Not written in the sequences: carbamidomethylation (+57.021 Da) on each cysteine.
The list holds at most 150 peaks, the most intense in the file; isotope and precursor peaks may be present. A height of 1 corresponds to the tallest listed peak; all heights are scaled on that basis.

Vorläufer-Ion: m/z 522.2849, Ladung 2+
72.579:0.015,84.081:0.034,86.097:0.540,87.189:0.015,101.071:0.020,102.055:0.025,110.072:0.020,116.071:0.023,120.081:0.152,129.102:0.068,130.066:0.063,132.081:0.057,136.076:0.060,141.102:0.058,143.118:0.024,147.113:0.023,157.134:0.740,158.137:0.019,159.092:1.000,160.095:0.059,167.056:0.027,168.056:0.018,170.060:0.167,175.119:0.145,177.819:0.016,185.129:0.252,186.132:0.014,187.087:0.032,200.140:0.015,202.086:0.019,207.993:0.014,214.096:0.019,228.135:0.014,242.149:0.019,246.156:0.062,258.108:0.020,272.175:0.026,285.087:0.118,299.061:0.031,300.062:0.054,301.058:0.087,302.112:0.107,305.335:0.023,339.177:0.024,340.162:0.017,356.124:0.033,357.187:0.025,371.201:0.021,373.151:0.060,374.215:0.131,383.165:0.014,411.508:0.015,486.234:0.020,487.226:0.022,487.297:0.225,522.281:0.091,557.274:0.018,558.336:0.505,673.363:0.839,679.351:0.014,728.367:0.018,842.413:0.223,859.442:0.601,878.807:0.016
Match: ALWDALQAR (99%)
PTMs: none; Chemical formula: C47H74N14O13; Theoretical neutral mass: 1042.5560 Da; Error: -0.7 ppm; Explained intensity: 78%; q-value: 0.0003; Neutral mass: 1042.555 Da; Order taken from the database: A1-L2
Fragment assignments:
86.097  imm(L/I)
101.071  imm(Q)
157.134  a2
158.137  a2 isotope
159.092  imm(W)
160.095  imm(W) isotope
175.119  y1
185.129  b2
186.132  b2 isotope
242.149  int(LQ)
246.156  y2
302.112  int(WD)
357.187  y3-NH3
373.151  int(WDA)
374.215  y3
486.234  b4
487.297  y4
557.274  b5
558.336  y5
673.363  y6
842.413  y7-NH3
859.442  y7

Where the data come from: The sample was obtained from Verticillium dahliae JR2. The peptides come from proteins digested with trypsin. Spectra were acquired on Q Exactive HF. The peak lists were processed by MaxQuant, which moves fragments of known charge to their 1+ m/z.